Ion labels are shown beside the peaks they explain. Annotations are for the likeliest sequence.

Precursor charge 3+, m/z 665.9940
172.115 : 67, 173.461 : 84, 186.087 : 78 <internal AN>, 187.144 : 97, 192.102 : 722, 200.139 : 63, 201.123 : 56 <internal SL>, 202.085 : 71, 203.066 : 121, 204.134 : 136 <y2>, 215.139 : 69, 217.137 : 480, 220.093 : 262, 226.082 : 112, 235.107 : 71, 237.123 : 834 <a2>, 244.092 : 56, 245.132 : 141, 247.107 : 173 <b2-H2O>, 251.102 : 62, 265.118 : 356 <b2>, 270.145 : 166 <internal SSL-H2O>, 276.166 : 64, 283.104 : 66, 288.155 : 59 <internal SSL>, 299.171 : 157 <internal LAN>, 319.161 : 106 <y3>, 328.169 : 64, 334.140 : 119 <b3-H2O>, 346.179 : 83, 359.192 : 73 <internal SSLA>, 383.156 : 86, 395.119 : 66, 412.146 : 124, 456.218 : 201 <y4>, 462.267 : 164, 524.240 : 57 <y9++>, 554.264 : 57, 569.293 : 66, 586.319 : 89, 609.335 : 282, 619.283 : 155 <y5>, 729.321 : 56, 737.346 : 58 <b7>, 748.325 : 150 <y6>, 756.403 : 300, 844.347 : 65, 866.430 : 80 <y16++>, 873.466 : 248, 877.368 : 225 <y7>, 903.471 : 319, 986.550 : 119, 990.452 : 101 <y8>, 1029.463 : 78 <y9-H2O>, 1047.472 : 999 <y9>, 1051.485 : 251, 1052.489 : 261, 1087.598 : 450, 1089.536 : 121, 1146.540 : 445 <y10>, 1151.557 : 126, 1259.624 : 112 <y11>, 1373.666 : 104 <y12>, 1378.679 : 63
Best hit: YTSSLANLVGLEEYHDGK
Confidence: 0.99
Not ruled out: none
Mods: none
Elemental formula: C88H134N22O31
Cleavages seen: 12 of 17
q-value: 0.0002
Measured neutral mass: 1994.960 Da
Residues the ladder does not order: Y1-T2, S3-A6, G17-K18
Another precursor seems to contribute: ENGEFFFSVTR, 2+, precursor 666.81. Ions: b2 244.092, y2 276.166, y4 462.267, y5 609.335, y6 756.403, y7 903.471, y9 1089.536

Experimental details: Digestion enzyme: trypsin. Peptides were fragmented with HCD and the spectra were recorded on Orbitrap Fusion.